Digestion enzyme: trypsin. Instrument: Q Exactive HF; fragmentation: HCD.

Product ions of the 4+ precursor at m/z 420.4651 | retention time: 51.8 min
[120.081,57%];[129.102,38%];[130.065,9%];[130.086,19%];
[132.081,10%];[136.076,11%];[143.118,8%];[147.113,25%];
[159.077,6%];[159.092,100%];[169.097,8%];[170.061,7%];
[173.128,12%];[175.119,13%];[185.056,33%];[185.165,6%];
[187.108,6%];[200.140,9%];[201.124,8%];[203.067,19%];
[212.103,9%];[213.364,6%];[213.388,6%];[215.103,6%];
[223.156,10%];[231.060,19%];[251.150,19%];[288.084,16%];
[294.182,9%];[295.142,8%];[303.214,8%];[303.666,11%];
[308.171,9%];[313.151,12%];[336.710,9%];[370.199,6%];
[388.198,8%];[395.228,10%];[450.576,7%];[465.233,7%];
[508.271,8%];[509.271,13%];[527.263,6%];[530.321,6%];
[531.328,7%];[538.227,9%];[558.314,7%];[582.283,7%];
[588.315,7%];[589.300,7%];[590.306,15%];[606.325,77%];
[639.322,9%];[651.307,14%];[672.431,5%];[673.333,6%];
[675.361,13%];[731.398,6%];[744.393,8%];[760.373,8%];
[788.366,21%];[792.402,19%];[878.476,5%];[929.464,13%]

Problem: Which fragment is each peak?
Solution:
m/z 147.113: y1
m/z 294.182: y2
m/z 395.228: y3
m/z 509.271: y4
m/z 606.325: y5
m/z 303.666: y5²⁺
m/z 792.402: y6
m/z 929.464: y7
m/z 465.233: y7²⁺
m/z 590.306: y9²⁺
m/z 675.361: y11²⁺
m/z 450.576: y11³⁺
m/z 527.263: y13³⁺
m/z 215.103: b2
m/z 129.102: y1-H2O
m/z 130.086: y1-NH3
m/z 588.315: y5-H2O
m/z 589.300: y5-NH3
m/z 187.108: a2
m/z 203.067: int. DD-CO
m/z 212.103: int. PN
m/z 223.156: int. IH-CO
m/z 231.060: int. DD
m/z 251.150: int. IH
m/z 288.084: int. DDG
m/z 295.142: int. PNT-H2O
m/z 308.171: int. GIH
m/z 313.151: int. PNT
m/z 120.081: Imm-F
m/z 159.092: Imm-W

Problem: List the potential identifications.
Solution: VDDGIHLHWPNTFK
Est. probability: 0.99
Other possibilities: none close

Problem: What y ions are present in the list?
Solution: y1, y2, y3, y4, y5, y6, y7, y9, y11 and y13.

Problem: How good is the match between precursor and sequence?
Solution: Calculated m/z: 420.4639; error: +2.9 ppm.